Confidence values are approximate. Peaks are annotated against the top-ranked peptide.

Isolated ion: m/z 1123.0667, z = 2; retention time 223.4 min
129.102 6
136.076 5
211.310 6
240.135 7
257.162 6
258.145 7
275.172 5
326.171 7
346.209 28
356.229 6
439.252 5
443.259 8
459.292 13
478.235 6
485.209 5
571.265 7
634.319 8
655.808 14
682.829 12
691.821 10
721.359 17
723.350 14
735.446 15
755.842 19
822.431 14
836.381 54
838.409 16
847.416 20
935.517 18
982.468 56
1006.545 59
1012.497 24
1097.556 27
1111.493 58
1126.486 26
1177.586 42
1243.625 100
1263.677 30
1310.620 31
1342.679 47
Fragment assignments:
y2 +QK: 275.172
y3 +A: 346.209
y4 +I: 459.292
y6 +YL: 735.446
y8 +AE: 935.517
y9 +A: 1006.545
b2 +KQ: 257.162
b3 +V: 356.229
b4 +S: 443.259
b6 +YD: 721.359
b7 +D: 836.381
b9 +FQ: 1111.493
b11 +QA: 1310.620
b11++: 655.808
b13++ +AE: 755.842
y1-H2O: 129.102
y2-NH3: 258.145
b2-NH3: 240.135
imm(Y): 136.076
Top hit: KQVSYDDFQQAAEYLIAQK (prob. 99%)
Modifications: none
Formula: C101H153N25O33
Explained intensity: 44%
Cleavages seen: 12 of 18
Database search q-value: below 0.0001
Protein: Prolyl endopeptidase (BN1205_033470, B9QH13)
Position in protein: 635-653
Measured neutral mass: 2244.119 Da
Order not shown by the fragments: K1-Q2, Y5-D6, F8-Q9, A12-E13, Y14-L15, Q18-K19

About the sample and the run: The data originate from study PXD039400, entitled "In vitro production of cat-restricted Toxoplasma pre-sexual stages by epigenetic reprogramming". Species in the dataset: Homo sapiens and Toxoplasma gondii RH. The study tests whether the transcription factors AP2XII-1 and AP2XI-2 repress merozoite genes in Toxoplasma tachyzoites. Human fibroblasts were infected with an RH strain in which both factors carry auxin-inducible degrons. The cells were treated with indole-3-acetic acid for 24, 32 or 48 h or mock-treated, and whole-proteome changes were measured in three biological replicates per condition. Sample conditions: strain: RH AP2XII-1 mAID / AP2XI-2 mAID; material: infected human foreskin fibroblast cells; genotype: AP2XII-1 and AP2XI-2 conditional double knockdown (auxin-inducible degron); treatment: indole-3-acetic acid (AP2 depletion); time: 48 h; medium: DMEM with 10% fetal bovine serum. The enzyme used for digestion was trypsin. Data were collected on Q Exactive HF.